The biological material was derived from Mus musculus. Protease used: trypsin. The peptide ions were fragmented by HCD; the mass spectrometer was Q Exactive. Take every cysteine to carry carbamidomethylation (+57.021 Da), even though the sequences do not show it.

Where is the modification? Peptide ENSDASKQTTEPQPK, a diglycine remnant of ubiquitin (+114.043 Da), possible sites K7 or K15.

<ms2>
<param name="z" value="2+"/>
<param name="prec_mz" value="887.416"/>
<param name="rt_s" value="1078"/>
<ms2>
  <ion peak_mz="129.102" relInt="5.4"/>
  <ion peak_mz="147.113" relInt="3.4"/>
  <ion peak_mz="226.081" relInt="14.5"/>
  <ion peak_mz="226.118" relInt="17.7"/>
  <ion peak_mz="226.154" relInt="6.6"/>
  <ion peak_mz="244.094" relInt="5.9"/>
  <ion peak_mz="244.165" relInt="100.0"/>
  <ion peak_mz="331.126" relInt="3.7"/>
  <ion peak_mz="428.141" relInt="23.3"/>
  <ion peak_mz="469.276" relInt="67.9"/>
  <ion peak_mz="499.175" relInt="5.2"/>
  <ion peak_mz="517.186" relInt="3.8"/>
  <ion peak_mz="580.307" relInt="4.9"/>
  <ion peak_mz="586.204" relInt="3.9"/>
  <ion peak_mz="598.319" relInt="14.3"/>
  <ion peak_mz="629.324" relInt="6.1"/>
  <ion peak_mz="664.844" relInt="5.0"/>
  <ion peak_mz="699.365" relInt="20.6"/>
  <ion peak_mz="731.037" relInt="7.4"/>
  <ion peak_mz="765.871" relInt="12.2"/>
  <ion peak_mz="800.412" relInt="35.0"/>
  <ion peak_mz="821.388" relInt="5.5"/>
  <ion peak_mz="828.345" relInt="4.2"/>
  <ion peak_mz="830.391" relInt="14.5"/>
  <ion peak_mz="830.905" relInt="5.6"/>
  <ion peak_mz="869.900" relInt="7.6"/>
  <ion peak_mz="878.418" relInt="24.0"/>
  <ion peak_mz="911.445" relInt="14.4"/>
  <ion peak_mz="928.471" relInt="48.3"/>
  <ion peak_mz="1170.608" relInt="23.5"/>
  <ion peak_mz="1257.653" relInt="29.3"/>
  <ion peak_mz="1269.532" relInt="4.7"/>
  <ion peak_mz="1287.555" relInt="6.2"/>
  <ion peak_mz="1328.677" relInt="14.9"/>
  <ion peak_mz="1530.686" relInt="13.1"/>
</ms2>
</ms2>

Fits K7, not K15: y2 at 244.165, y4 at 469.276 and y8 at 928.471. K7 bears the modification, and the peptide is ENSDASK(+114.04)QTTEPQPK.

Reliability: 0.99
Peak labels:
147.113: y1
244.165: y2
469.276: y4
598.319: y5
699.365: y6
800.412: y7
928.471: y8
1170.608: y9
1257.653: y10
629.324: y10++
1328.677: y11
664.844: y11++
765.871: y13++
244.094: b2
331.126: b3
517.186: b5
129.102: y1-H2O
226.154: y2-H2O
580.307: y5-H2O
911.445: y8-NH3
226.081: b2-H2O
428.141: b4-H2O
499.175: b5-H2O
586.204: b6-H2O
828.345: b7-H2O
1287.555: b11-H2O
878.418: precursor-H2O++
226.118: int PQ